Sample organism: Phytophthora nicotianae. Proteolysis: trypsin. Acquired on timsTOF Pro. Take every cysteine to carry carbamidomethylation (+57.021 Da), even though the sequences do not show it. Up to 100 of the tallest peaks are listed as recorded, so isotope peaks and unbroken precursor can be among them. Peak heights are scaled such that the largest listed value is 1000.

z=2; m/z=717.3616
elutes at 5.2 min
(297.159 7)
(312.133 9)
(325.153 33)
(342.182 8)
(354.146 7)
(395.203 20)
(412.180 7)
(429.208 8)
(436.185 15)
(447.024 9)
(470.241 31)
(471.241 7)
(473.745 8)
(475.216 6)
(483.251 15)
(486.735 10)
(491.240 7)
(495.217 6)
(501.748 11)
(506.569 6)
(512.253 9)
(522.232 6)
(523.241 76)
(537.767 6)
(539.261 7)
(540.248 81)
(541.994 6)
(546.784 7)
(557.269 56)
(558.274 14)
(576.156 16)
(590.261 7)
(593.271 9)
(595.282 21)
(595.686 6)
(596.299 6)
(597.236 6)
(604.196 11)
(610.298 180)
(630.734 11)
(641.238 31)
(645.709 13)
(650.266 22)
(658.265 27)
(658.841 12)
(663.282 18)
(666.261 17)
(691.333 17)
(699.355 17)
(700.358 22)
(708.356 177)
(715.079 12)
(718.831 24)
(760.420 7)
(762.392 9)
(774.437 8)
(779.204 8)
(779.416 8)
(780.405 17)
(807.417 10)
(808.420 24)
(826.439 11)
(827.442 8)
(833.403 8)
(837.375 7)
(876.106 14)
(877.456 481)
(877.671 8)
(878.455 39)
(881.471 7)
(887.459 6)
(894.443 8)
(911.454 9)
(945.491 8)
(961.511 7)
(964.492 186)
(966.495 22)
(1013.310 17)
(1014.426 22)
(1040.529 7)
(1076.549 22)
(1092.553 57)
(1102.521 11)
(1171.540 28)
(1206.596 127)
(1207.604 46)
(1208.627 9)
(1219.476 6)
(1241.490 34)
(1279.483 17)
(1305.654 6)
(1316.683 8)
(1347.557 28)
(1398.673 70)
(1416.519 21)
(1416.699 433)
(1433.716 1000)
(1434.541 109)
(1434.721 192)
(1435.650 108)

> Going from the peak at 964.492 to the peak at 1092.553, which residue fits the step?
The distance between the peaks is 128.061, which fits the residue mass of glutamine (Q), 128.059.

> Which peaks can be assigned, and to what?
* 395.203 = y3
* 610.298 = y5
* 780.405 = y7
* 877.456 = y8
* 964.492 = y9
* 1092.553 = y10
* 546.784 = y10++
* 1206.596 = y11
* 1305.654 = y12
* 342.182 = b3
* 470.241 = b4
* 557.269 = b5
* 911.454 = b9
* 593.271 = y5-NH3
* 762.392 = y7-H2O
* 473.745 = y9-H2O++
* 537.767 = y10-H2O++
* 595.282 = y11-NH3++
* 325.153 = b3-NH3
* 539.261 = b5-H2O
* 540.248 = b5-NH3
* 807.417 = b8-NH3
* 894.443 = b9-NH3
* 708.356 = precursor-H2O++
* 1433.716 = precursor
* 436.185 = SQGY internal
* 471.241 = b4 isotope
* 558.274 = b5 isotope
* 878.455 = y8 isotope
* 1207.604 = y11 isotope
* 1434.721 = precursor isotope

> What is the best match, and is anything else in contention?
QVNQSPAVSQGYR (confidence 99%)